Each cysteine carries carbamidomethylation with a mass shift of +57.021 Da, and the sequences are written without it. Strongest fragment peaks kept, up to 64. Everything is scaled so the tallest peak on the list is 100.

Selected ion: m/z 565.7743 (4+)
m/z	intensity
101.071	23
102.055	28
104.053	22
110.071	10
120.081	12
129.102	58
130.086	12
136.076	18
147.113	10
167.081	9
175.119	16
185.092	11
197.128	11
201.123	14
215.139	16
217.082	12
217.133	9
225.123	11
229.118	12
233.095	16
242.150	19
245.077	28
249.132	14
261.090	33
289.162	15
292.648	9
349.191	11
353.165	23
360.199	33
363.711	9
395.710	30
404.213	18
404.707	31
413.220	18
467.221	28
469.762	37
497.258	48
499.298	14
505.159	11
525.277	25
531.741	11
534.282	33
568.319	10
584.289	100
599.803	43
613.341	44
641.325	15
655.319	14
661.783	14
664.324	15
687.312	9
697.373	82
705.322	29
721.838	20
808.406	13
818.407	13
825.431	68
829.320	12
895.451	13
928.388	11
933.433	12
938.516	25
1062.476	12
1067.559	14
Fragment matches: y1+ +R = 175.119, y2+ +N = 289.162, y3+ +A = 360.199, y4+ +H = 497.258, y4++ = 249.132, y5+ +S = 584.289, y5++ = 292.648, y6+ +L = 697.373, y6++ = 349.191, y7+ +Q = 825.431, y7++ = 413.220, y8+ +I = 938.516, y8++ = 469.762, y9+ +E = 1067.559, y9++ = 534.282, y10++ +M = 599.803, y11++ +E = 664.324, y12++ +N(+0.98) = 721.838, b2++ +KK = 129.102, b6+ = 705.322, b6++ = 353.165, b7+ +L = 818.407, b8+ +N(+0.98) = 933.433, b8++ = 467.221, b9+ +E = 1062.476, b9++ = 531.741, b11++ +ME = 661.783, y7-NH3+ = 808.406, y7-H2O++ = 404.213, y7-NH3++ = 404.707, y9-H2O++ = 525.277, y11-H2O++ = 655.319, b6-CH4SO+ = 641.325, b6-H2O+ = 687.312, int LS = 201.123, int N(+0.98)E-CO = 217.082, int DL = 229.118, int EM-CO = 233.095, int IQ = 242.150, int N(+0.98)E = 245.077, int EM = 261.090, int N(+0.98)EME = 505.159, imm Q = 101.071, imm E = 102.055, imm M = 104.053, imm H = 110.071
First choice: KKM(+15.99)EGDLN(+0.98)EMEIQLSHANR
Probability: 99%
Modified residues: oxidation on M3 and deamidation on N8
Formula: C92H154N28O34S2
Share of listed intensity explained: 81%
Cleavages seen: 14 of 18
Precursor neutral mass: 2259.068 Da
Residues whose order the peaks leave open: M3-D6

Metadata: The specimen is from Homo sapiens. The sample: material: right atrium biopsy; clinical group: mitral valve regurgitation; fraction: 11. Digested with trypsin. Instrument: Q Exactive; fragmentation: HCD.